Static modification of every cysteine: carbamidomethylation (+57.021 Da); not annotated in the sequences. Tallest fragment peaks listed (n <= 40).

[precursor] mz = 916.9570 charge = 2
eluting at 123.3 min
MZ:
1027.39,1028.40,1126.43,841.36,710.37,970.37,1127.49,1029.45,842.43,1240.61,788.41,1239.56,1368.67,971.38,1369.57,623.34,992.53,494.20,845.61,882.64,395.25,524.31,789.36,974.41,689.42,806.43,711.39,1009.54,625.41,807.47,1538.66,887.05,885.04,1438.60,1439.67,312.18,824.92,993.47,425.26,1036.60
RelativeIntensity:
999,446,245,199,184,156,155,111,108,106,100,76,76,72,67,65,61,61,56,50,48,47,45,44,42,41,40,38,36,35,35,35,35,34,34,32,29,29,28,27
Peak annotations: y9+ 1027.39 | y9+ isotope 1028.40 | y10+ 1126.43 | y7+ 841.36 | y6+ 710.37 | y8+ 970.37 | y10+ isotope 1127.49 | y7+ isotope 842.43 | b7-H2O+ 788.41 | y11+ 1239.56 | y12+ 1368.67 | y8+ isotope 971.38 | y12+ isotope 1369.57 | y5+ 623.34 | b9+ 992.53 | y4+ 494.20 | y3+ 395.25 | b9-H2O+ 974.41 | b6-H2O+ 689.42 | b7+ 806.43 | y6+ isotope 711.39 | y9-H2O+ 1009.54 | b13+ 1438.60 | b13+ isotope 1439.67 | b9+ isotope 993.47
ID: YTSIELVGEMSEVVDR[Label:13C(6)]
Estimated confidence: very strong, 99%
Competing matches: nothing close
Modified residues: a heavy SILAC label on R16; Formula: C72[13C]6H127N19O29S; Precursor error: +1.4 ppm; Cleavages seen: 10 of 15; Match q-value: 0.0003; Species: Homo sapiens; Neutral mass: 1831.899 Da; Stretches of unproven order: Y1-I4, V14-R16

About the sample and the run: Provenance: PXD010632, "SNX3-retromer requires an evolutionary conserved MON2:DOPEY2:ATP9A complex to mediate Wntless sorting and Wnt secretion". The biological source of the sample is Homo sapiens. Recorded for this sample: strain: RPE-1; material: cell lysate; extract: GFP nanotrap immunoprecipitation; silac channels: GFP (light), GFP-SNX3 (medium), GFP-SNX12 (heavy). Digestion enzyme: trypsin. Instrument: LTQ Orbitrap Velos; fragmentation: CID. Fragments were measured at unit resolution, so match them within 0.5 m/z.